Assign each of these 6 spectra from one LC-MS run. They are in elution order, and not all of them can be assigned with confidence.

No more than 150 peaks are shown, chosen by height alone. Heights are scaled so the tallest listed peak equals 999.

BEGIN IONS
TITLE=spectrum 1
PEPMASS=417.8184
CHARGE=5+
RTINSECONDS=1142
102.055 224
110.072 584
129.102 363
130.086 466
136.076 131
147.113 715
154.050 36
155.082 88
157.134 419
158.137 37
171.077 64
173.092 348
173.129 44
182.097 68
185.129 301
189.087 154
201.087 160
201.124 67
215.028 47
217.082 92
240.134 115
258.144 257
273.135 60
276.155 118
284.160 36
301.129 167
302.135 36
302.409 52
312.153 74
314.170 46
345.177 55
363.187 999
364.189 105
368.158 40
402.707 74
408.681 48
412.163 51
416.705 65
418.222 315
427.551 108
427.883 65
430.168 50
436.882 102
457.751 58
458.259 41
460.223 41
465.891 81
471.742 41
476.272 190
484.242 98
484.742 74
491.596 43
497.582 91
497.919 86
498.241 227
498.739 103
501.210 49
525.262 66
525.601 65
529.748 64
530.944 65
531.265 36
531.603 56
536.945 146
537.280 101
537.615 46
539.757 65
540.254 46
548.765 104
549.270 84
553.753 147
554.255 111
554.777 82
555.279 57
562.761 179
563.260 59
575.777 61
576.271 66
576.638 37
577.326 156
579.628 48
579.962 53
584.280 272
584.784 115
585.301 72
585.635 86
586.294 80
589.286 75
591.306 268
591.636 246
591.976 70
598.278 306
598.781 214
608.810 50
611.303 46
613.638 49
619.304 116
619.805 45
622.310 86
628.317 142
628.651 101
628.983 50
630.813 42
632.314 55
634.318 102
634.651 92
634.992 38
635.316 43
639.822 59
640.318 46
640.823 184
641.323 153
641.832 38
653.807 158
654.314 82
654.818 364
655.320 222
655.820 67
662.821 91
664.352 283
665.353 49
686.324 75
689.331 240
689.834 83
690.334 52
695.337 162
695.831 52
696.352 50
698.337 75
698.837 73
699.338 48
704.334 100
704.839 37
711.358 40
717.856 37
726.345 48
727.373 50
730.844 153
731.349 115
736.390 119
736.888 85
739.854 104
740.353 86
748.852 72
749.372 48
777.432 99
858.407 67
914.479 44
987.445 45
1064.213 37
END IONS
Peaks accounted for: 147.113 y1 +K, 276.155 y2 +E, 363.187 y3 +S, 182.097 y3^2, 476.272 y4 +L, 577.326 y5 +T, 664.352 y6 +S, 777.432 y7 +L, 457.751 y8^2 +H, 736.390 y13^2, 536.945 y14^3 +H, 591.306 y15^3 +Y, 634.318 y16^3 +E, 185.129 b2 +LA, 314.170 b3 +E, 586.294 b10^2, 654.818 b11^2 +H, 436.882 b11^3, 711.358 b12^2 +L, 129.102 y1-H2O, 130.086 y1-NH3, 258.144 y2-H2O, 345.177 y3-H2O, 173.092 y3-H2O^2, 458.259 y4-H2O, 157.134 a2, 171.077 internal-ST-H2O, 173.129 internal-LS-CO, 189.087 internal-ST, 201.087 internal-AE, 201.124 internal-LS, 217.082 internal-SE, 273.135 internal-YH-CO, 301.129 internal-YH, 302.135 internal-ATE, 368.158 internal-TEH, 412.163 internal-EYH-H2O, 430.168 internal-EYH, 501.210 internal-AEYH, 102.055 imm(E), 110.072 imm(H), 136.076 imm(Y), 158.137 a2 M+1, 364.189 y3 M+1, 537.280 y14^3 M+1, 537.615 y14^3 M+2, 591.636 y15^3 M+1, 591.976 y15^3 M+2, 634.651 y16^3 M+1, 655.320 b11^2 M+1, 655.820 b11^2 M+2, 665.353 y6 M+1, 736.888 y13^2 M+1
Top candidate: LAEYHAK[Carbamidomethyl]ATEHLSTLSEK, 0.55; LAEYHAKATE[Carbamidomethyl]HLSTLSEK, 0.05; LAEYH[Carbamidomethyl]AKATEHLSTLSEK, 0.05; something unlisted, 0.35
Localization is not certain.

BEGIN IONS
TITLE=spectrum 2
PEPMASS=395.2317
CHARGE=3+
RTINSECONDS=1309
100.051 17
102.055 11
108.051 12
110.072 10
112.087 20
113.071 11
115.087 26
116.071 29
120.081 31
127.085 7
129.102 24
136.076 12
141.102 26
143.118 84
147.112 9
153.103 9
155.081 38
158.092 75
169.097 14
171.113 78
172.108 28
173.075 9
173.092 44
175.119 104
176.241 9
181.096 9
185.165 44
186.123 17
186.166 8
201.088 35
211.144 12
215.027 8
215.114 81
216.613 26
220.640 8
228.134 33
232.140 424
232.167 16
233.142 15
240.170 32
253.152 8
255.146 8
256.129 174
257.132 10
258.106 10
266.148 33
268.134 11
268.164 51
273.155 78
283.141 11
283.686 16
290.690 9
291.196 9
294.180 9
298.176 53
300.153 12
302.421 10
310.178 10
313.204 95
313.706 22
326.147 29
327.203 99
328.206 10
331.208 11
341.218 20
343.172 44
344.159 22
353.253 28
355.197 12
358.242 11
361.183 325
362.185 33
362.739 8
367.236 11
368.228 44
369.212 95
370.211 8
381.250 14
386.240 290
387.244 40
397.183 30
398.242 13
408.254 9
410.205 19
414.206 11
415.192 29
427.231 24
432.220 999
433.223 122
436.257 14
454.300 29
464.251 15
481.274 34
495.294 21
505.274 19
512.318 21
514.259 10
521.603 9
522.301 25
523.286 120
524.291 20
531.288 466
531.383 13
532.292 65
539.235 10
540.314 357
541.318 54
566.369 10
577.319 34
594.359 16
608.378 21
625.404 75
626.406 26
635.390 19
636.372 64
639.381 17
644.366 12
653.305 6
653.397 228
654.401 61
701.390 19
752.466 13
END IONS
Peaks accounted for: 175.119 y1 +R, 232.140 y2 +G, 361.183 y3 +E, 181.096 y3^2, 432.220 y4 +A, 216.613 y4^2, 531.288 y5 +V, 266.148 y5^2, 644.366 y6 +I, 701.390 y7 +G, 273.155 b2 +SK[Carbamidomethyl], 386.240 b3 +L, 540.314 b5 +PG, 653.397 b6 +I, 327.203 b6^2, 752.466 b7 +V, 158.092 y1-NH3, 215.114 y2-NH3, 343.172 y3-H2O, 344.159 y3-NH3, 414.206 y4-H2O, 415.192 y4-NH3, 514.259 y5-NH3, 255.146 b2-H2O, 256.129 b2-NH3, 368.228 b3-H2O, 369.212 b3-NH3, 522.301 b5-H2O, 523.286 b5-NH3, 635.390 b6-H2O, 636.372 b6-NH3, 358.242 a3, 512.318 a5, 625.404 a6, 127.085 internal-PG-CO, 143.118 internal-GI-CO, 155.081 internal-PG, 171.113 internal-GI, 173.092 internal-AE-CO, 201.088 internal-AE, 211.144 internal-LP, 258.106 internal-AEG, 268.164 internal-LPG, 300.153 internal-VAE, 341.218 internal-GIVA, 367.236 internal-PGIV, 381.250 internal-LPGI, 102.055 imm(E), 112.087 imm(R-NH3), 233.142 y2 M+1, 257.132 b2-NH3 M+1, 362.185 y3 M+1, 387.244 b3 M+1, 433.223 y4 M+1, 524.291 b5-NH3 M+1, 532.292 y5 M+1, 541.318 b5 M+1, 626.406 a6 M+1, 654.401 b6 M+1
Top candidate: SK[Carbamidomethyl]LPGIVAEGR, 0.50; [Carbamidomethyl]-SKLPGIVAEGR, 0.25; something unlisted, 0.25
Localization is not certain.

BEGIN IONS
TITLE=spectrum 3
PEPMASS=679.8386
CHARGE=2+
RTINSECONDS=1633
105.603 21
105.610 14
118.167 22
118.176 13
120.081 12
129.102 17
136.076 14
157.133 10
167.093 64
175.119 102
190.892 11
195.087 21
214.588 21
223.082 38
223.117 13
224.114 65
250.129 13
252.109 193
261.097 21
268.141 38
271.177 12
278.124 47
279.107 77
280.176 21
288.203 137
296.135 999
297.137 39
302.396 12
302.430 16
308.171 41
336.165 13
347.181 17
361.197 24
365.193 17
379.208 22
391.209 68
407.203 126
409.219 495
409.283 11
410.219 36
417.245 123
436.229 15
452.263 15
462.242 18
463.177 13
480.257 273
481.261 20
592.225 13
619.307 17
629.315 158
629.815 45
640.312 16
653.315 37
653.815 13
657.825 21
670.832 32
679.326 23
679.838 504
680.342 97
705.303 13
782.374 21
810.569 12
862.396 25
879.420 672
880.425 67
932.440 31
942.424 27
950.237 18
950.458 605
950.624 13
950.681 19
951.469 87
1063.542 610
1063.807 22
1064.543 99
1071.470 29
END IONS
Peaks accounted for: 175.119 y1 +R, 288.203 y2 +L, 417.245 y3 +E, 619.307 y5 +SD, 782.374 y6 +Y, 879.420 y7 +P, 950.458 y8 +A, 1063.542 y9 +L, 629.315 y10^2 +H[Carbamidomethyl], 296.135 b2 +TH[Carbamidomethyl], 409.219 b3 +L, 480.257 b4 +A, 942.424 b8, 1071.470 b9 +E, 271.177 y2-NH3, 862.396 y7-NH3, 932.440 y8-H2O, 278.124 b2-H2O, 391.209 b3-H2O, 462.242 b4-H2O, 268.141 a2, 452.263 a4, 670.832 precursor-H2O^2, 679.838 precursor^2, 280.176 internal-H[Carbamidomethyl]L-CO, 308.171 internal-H[Carbamidomethyl]L, 379.208 internal-H[Carbamidomethyl]LA, 592.225 internal-PYSDE, 136.076 imm(Y), 297.137 b2 M+1, 410.219 b3 M+1, 481.261 b4 M+1, 629.815 y10^2 M+1, 680.342 precursor^2 M+1, 880.425 y7 M+1, 951.469 y8 M+1, 1064.543 y9 M+1
Top candidate: TH[Carbamidomethyl]LAPYSDELR, 0.75; something unlisted, 0.25

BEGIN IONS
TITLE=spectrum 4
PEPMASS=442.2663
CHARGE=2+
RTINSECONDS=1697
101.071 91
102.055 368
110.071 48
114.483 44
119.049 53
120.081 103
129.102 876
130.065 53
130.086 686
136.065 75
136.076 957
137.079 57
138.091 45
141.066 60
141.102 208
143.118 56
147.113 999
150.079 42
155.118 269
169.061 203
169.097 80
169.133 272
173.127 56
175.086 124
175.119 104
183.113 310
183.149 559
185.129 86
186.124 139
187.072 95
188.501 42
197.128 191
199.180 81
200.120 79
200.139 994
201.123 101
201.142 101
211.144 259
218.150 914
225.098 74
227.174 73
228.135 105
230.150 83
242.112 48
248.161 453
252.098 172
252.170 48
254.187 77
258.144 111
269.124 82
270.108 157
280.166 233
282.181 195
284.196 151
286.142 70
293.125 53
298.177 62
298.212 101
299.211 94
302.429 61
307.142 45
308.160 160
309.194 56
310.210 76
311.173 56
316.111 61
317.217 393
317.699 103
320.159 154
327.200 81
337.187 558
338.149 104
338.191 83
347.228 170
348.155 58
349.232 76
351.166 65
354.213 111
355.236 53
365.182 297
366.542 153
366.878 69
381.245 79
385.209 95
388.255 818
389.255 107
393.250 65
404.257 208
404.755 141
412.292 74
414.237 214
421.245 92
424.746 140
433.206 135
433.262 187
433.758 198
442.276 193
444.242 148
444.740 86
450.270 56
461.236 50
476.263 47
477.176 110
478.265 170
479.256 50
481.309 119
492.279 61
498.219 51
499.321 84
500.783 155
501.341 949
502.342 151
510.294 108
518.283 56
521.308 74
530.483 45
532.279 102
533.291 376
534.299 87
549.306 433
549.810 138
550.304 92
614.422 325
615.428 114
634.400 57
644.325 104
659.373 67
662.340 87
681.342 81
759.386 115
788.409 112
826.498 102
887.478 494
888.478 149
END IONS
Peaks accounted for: 147.113 y1 +K, 218.150 y2 +A, 317.217 y3 +V, 388.255 y4 +A, 501.341 y5 +L, 614.422 y6 +L, 826.498 y8 +Q[Ammonia-loss]T, 169.061 b2 +GQ[Ammonia-loss], 270.108 b3 +T, 129.102 y1-H2O, 130.086 y1-NH3, 200.139 y2-H2O, 201.123 y2-NH3, 349.232 y7-H2O^2, 252.098 b3-H2O, 365.182 b4-H2O, 478.265 b5-H2O, 479.256 b5-NH3, 549.306 b6-H2O, 141.066 a2, 242.112 a3, 433.262 precursor-H2O^2, 433.758 precursor-NH3^2, 284.196 internal-LAV, 298.212 internal-LLA, 355.236 internal-LAVA, 201.142 y2-H2O M+1, 389.255 y4 M+1, 502.342 y5 M+1, 550.304 b6-H2O M+1, 615.428 y6 M+1
Top candidate: GQ[Ammonia-loss]TLLAVAK, 0.70; something unlisted, 0.30

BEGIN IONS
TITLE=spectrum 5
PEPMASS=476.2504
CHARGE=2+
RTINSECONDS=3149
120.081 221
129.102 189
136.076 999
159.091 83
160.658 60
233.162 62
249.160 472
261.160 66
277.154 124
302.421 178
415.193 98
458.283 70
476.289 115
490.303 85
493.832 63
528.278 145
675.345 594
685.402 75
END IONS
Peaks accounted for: 415.193 y4, 528.278 y5 +L, 675.345 y6 +F, 277.154 b2 +YL, 129.102 y1-H2O, 249.160 a2, 233.162 internal-LF-CO, 261.160 internal-LF, 120.081 imm(F), 136.076 imm(Y)
Top candidate: YLFLN[Ammonia-loss]GNK, 0.45; YLFLNGN[Ammonia-loss]K, 0.25; something unlisted, 0.30
Localization is not certain.

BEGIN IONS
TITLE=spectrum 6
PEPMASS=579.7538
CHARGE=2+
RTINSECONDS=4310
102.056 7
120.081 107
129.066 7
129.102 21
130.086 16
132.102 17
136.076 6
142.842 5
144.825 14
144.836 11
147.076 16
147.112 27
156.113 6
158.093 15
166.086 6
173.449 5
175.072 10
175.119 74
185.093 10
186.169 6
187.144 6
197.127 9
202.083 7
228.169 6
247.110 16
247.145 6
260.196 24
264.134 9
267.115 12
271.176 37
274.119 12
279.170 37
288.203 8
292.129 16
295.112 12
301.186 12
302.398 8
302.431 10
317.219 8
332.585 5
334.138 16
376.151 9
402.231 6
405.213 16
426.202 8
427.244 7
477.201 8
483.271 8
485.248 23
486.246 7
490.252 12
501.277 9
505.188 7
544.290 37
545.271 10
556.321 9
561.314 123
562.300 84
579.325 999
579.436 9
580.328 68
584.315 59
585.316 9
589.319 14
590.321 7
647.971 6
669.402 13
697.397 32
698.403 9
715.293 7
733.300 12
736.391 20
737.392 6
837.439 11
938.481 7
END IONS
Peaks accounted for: 132.102 y1 +L, 279.170 y2 +F, 426.202 y3 +M[Oxidation], 175.072 b2 +SS, 376.151 b4 +SN, 505.188 b5 +E, 733.300 b7 +EV, 590.321 y5-CH4SO, 715.293 b7-H2O, 147.076 a2, 102.056 imm(E), 120.081 imm(F)
Top candidate: SSSNEEVM[Oxidation]FL, 0.80; something unlisted, 0.20

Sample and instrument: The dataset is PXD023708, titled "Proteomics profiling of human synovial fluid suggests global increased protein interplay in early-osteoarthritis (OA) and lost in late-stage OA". Derived from Homo sapiens. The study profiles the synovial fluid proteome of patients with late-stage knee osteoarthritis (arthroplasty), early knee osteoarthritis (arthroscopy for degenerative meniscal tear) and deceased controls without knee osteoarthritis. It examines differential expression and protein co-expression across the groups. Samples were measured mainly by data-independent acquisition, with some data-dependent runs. Experimental condition: material: synovial fluid; clinical group: knee osteoarthritis. The peptides come from proteins digested with trypsin. Run on Q Exactive HF-X, fragmented with HCD.